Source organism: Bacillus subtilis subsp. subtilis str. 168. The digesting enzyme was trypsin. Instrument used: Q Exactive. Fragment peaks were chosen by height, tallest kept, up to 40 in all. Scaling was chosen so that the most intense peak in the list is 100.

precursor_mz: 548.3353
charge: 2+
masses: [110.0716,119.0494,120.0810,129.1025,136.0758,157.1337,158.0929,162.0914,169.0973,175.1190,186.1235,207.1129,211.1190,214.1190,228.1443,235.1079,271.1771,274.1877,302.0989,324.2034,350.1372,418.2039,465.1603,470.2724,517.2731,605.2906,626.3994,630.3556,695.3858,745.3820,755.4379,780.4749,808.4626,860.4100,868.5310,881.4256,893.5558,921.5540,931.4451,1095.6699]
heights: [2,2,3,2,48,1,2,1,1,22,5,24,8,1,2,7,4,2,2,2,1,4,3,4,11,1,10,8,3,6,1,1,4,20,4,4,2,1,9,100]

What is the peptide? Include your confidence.
ARIEPGAIIR [0.99]

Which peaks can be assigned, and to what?
precursor: 1095.67
y1: 175.12
y6: 626.40
b2-NH3: 211.12
y8: 868.53
b8: 808.46
b4: 470.27
y2-NH3: 271.18
b7: 695.39
y1-NH3: 158.09
a9: 893.56
b2: 228.14
b3-NH3: 324.20
a8: 780.47
b9: 921.55
y7: 755.44

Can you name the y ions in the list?
y1, y6, y7 and y8.

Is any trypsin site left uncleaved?
Missed after R2; count 1.